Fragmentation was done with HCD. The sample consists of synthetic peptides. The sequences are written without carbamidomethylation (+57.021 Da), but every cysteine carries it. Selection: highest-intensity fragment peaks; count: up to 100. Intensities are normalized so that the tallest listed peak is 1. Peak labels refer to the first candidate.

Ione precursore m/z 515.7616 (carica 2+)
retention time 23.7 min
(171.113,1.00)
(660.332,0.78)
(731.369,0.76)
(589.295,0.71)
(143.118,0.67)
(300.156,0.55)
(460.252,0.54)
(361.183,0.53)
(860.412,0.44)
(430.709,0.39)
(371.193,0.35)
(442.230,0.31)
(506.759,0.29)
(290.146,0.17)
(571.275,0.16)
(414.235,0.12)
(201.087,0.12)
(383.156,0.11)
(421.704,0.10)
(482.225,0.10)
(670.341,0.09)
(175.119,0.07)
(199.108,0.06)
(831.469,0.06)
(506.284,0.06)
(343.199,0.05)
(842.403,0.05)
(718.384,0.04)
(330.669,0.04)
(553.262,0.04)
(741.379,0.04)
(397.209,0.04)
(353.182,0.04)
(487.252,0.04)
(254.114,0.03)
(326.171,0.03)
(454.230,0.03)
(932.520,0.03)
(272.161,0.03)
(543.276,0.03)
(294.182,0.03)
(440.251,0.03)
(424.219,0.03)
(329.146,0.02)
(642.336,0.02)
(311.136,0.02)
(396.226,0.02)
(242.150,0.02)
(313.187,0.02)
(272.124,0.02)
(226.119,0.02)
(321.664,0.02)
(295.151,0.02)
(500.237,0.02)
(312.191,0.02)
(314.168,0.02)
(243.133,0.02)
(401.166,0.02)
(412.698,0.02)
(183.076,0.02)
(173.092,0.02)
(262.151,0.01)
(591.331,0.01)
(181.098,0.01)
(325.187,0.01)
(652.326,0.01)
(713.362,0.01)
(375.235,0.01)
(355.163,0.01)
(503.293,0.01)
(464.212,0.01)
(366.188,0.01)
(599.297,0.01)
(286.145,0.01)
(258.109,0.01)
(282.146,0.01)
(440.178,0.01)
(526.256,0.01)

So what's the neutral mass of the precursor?
In daltons, 1029.509, from (m/z − 1.00728) × 2.

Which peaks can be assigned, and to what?
175.119 [y1+ +R], 290.146 [y2+ +D], 361.183 [y3+ +A], 460.252 [y4+ +V], 589.295 [y5+ +E], 295.151 [y5++], 660.332 [y6+ +A], 330.669 [y6++], 731.369 [y7+ +A], 366.188 [y7++], 860.412 [y8+ +E], 430.709 [y8++], 487.252 [y9++ +L], 171.113 [b2+ +GL], 300.156 [b3+ +E], 371.193 [b4+ +A], 442.230 [b5+ +A], 571.275 [b6+ +E], 670.341 [b7+ +V], 741.379 [b8+ +A], 286.145 [y5-H2O++], 321.664 [y6-H2O++], 713.362 [y7-H2O+], 842.403 [y8-H2O+], 421.704 [y8-H2O++], 282.146 [b3-H2O+], 353.182 [b4-H2O+], 424.219 [b5-H2O+], 553.262 [b6-H2O+], 652.326 [b7-H2O+], 143.118 [a2+], 272.161 [a3+], 343.199 [a4+], 414.235 [a5+], 543.276 [a6+], 506.759 [prec-H2O++], 173.092 [internal-EA-CO], 183.076 [internal-EA-H2O], 201.087 [internal-EA], 243.133 [internal-LE], 254.114 [internal-EAA-H2O], 272.124 [internal-EAA], 314.168 [internal-LEA], 401.166 [internal-EAAE]

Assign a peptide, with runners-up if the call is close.
* GLEAAEVADR, confident, 99%

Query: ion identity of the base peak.
For m/z 171.113, the assignment is b2+: the first 2 residues (GL), charge 1+.

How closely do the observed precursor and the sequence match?
That is an error of -0.4 ppm, since the calculated m/z is 515.7618.

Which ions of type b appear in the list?
b2, b3, b4, b5, b6, b7 and b8.